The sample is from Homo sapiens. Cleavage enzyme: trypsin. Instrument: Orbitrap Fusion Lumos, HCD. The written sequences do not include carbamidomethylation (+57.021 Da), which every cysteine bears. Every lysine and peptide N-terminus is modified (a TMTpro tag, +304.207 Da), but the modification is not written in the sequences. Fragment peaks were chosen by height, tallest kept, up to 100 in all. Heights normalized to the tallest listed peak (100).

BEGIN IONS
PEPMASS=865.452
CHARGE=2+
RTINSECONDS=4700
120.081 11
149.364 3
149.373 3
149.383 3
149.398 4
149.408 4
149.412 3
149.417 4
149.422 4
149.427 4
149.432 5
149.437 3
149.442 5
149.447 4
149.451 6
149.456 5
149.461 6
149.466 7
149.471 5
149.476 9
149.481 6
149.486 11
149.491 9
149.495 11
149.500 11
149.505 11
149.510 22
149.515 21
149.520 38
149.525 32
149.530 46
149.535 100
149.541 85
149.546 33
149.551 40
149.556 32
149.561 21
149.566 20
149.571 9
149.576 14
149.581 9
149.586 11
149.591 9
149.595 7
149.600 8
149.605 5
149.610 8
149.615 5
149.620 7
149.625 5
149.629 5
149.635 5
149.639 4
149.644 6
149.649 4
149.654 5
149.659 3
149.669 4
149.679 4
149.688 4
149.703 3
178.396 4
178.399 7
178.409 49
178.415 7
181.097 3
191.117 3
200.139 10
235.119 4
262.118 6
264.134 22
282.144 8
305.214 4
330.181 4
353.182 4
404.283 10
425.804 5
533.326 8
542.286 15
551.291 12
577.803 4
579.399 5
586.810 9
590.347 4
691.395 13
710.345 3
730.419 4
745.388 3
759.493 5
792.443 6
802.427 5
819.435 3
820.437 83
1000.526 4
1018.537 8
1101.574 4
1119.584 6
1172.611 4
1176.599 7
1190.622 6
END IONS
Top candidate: VEGTEPTTAFNLF, probability 0.85
Elemental formula: C73[13C]7H121N15[15N]2O25
Calculated mass: 1728.8895 Da
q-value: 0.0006
Protein match: Nucleolin (NCL, P19338)
Location: 298-310
Termini: one end was not made by the enzyme
Peaks accounted for:
  120.081 imm(F)
  305.214 intact tag
  404.283 b(1)
  533.326 b(2)
  590.347 b(3)
  691.395 b(4)
  792.443 a(5)
  802.427 b(5)-H2O
  820.437 b(5)
  1000.526 b(7)-H2O
  1018.537 b(7)
  1101.574 b(8)-H2O
  1119.584 b(8)
  1172.611 b(9)-H2O
  1190.622 b(9)